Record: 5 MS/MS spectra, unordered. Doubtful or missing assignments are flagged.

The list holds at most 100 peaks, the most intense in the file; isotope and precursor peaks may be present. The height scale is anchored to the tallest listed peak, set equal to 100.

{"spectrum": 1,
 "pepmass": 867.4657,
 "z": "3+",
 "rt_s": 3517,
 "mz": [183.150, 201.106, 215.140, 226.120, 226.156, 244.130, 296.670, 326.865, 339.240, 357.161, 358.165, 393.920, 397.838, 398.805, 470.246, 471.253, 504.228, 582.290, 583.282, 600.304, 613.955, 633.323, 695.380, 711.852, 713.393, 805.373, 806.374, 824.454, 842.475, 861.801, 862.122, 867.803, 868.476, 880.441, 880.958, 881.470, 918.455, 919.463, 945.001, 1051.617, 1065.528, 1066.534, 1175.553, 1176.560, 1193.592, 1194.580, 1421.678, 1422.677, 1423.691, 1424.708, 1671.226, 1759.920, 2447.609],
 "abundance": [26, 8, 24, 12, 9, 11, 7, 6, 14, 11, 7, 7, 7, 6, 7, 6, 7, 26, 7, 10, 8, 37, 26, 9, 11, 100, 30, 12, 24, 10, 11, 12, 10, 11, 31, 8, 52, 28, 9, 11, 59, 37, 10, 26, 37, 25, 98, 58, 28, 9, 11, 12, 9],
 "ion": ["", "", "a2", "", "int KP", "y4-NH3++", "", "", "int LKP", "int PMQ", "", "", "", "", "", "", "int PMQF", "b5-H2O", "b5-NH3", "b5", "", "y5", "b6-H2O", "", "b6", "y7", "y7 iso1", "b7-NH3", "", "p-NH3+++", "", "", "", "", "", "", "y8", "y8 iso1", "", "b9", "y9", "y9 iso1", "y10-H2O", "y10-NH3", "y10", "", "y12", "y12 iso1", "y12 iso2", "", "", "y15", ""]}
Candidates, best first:
1. ELDKNLKPIKPMQFLGDEETVR (prob. 0.90)
Precursor error: +2.8 ppm; Precursor neutral mass: 2599.375 Da

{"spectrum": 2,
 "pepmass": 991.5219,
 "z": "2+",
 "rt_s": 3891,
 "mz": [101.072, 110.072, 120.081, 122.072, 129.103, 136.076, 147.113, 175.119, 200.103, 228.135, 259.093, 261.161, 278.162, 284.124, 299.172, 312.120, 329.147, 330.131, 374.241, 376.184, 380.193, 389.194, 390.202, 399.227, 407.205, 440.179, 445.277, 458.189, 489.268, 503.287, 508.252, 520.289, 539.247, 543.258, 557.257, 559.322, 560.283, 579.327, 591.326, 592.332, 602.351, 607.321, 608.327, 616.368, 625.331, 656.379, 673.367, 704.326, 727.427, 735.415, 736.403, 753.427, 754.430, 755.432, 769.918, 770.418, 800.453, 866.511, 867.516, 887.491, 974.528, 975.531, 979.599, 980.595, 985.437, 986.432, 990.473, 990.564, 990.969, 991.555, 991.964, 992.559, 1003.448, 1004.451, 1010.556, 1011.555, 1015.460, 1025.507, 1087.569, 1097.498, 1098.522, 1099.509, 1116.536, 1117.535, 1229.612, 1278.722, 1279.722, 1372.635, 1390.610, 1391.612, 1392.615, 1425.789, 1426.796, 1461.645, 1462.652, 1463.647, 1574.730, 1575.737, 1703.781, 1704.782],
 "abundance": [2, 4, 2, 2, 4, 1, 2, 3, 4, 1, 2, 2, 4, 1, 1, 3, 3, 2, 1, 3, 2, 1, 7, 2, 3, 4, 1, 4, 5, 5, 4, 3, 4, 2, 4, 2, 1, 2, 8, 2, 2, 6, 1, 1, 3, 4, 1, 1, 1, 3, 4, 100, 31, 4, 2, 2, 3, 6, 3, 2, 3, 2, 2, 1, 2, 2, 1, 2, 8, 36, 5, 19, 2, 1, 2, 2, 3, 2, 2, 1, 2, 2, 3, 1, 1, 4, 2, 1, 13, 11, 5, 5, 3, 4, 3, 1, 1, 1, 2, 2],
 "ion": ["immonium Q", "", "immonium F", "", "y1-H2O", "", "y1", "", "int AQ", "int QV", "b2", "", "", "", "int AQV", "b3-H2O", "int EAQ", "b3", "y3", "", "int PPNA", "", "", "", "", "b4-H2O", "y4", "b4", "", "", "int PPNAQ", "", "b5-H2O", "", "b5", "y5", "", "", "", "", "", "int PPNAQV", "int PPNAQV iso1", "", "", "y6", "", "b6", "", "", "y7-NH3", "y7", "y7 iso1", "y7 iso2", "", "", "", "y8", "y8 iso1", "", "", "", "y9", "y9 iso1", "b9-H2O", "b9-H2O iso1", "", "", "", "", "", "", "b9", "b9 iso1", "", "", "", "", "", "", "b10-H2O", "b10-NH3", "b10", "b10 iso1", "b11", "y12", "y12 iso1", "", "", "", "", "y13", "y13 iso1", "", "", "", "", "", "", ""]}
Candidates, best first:
1. Q(deam)EAQVFGNQLIPPNAQVK (prob. 0.98)
Precursor error: +1.2 ppm; Precursor neutral mass: 1981.029 Da

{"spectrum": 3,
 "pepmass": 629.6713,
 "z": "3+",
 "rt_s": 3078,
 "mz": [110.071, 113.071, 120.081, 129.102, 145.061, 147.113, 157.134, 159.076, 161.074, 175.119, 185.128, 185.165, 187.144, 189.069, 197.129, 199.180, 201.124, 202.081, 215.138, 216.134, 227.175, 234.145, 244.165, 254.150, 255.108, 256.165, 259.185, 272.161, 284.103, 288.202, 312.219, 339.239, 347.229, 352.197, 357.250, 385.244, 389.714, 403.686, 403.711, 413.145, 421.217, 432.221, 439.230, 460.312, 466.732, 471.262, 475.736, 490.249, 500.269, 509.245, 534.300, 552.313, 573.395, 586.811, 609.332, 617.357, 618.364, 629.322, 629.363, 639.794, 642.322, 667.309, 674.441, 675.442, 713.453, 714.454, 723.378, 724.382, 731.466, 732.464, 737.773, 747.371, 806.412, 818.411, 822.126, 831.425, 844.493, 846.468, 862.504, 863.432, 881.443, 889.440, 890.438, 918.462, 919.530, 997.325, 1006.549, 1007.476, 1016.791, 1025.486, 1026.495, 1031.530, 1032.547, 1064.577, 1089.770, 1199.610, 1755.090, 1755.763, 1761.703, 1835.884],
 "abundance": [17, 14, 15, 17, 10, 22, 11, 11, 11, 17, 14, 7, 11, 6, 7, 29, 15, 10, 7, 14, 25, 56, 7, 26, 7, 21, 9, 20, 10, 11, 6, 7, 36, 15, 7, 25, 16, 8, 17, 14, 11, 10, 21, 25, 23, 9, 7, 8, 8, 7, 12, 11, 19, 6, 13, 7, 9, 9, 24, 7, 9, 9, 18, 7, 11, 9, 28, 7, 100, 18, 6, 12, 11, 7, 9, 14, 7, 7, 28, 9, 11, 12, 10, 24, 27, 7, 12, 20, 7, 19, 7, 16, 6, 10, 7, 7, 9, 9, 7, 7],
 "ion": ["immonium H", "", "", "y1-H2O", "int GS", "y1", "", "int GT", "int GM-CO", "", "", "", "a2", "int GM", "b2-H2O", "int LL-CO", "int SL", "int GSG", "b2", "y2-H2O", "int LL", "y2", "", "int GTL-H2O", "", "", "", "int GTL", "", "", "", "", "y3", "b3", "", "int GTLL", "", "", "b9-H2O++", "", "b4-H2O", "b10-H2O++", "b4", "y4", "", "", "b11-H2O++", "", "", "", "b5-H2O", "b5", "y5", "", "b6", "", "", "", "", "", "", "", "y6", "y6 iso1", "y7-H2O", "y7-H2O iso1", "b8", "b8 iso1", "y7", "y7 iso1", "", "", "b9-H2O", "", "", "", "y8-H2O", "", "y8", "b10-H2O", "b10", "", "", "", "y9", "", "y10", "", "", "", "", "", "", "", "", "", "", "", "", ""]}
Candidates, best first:
1. LTHSLGGGTGSGMGTLLLSK (prob. 0.50)
2. LTHSLGGGTGSGMGTLLISK (prob. 0.50)
Leucine and isoleucine cannot be told apart here.
Precursor neutral mass: 1885.992 Da

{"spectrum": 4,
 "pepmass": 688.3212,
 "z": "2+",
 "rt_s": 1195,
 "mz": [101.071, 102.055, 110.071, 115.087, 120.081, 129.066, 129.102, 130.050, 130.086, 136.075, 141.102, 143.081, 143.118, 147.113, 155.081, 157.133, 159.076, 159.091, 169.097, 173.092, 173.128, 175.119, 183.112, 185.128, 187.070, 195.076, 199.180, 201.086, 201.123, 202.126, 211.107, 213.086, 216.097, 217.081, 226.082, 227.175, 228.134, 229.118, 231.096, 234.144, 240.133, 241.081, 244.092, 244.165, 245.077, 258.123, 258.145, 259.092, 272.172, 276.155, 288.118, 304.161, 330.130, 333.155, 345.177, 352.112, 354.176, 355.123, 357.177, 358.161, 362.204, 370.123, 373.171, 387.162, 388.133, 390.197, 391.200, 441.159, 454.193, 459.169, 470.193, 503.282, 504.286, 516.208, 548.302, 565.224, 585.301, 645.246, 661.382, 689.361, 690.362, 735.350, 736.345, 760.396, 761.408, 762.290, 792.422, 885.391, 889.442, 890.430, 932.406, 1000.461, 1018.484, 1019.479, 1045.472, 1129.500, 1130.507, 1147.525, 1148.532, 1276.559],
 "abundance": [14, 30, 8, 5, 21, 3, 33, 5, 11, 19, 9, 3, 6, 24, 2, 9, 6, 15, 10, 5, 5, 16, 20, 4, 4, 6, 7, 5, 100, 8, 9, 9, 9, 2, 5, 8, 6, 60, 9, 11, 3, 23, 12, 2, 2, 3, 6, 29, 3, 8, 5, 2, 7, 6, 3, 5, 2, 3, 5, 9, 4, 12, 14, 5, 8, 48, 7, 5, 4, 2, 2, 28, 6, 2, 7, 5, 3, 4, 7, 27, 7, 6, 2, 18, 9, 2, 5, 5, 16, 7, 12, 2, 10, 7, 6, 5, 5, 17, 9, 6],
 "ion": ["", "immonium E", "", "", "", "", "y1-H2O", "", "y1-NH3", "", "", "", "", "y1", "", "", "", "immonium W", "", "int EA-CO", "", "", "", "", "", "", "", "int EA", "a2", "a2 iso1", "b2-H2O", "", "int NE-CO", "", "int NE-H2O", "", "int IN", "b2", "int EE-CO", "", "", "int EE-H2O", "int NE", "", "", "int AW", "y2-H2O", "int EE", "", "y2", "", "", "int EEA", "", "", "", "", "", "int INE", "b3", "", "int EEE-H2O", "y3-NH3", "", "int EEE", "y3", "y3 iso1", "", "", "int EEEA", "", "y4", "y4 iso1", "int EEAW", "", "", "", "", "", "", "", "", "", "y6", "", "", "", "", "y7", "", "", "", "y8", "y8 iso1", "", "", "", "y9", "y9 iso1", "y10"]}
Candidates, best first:
1. VEEEEAWINEK (prob. 0.99)
Precursor error: -1.8 ppm; Precursor neutral mass: 1374.628 Da

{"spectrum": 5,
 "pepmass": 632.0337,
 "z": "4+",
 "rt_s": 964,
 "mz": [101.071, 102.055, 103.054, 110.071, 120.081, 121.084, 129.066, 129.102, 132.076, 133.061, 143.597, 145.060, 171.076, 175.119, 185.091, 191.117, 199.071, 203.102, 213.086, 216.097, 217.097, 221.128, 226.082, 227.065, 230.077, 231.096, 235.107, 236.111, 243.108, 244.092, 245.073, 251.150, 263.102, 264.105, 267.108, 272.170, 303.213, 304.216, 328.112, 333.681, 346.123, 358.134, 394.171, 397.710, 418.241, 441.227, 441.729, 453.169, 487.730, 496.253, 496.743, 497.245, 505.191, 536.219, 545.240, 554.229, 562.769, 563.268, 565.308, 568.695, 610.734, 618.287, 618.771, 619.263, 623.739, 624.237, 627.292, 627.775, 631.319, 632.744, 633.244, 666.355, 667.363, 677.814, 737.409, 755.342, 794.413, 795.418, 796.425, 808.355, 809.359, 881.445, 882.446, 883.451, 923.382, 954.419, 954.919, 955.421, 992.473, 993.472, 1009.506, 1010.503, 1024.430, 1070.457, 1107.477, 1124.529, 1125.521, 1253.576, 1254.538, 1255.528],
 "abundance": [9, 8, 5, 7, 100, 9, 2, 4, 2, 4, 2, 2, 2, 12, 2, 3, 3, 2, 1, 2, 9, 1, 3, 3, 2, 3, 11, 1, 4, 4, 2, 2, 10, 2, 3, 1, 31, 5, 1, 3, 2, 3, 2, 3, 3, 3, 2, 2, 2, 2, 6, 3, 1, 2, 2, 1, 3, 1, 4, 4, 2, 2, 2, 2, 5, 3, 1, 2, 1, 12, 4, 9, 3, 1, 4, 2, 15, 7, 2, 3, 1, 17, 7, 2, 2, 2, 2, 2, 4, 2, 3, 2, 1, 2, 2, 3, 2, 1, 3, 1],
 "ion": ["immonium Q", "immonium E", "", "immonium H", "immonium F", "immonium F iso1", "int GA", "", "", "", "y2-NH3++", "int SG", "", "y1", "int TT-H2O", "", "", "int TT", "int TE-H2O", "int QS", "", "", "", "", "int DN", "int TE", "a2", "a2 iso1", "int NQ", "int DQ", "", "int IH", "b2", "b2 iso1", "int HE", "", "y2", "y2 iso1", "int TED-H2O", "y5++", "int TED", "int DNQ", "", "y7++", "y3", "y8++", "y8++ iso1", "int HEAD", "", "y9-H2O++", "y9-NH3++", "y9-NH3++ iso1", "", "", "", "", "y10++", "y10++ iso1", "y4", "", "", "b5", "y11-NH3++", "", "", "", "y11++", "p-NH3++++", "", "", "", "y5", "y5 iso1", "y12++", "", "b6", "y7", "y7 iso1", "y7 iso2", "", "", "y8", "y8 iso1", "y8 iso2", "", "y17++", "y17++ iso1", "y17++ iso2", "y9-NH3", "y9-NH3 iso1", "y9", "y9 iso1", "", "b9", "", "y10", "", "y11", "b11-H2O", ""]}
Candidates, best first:
1. FDNQIHEADTTEDQSGATFDKR (prob. 0.99)
Precursor error: -1.8 ppm; Precursor neutral mass: 2524.106 Da

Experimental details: The sample was taken from Homo sapiens. Fragmented using HCD.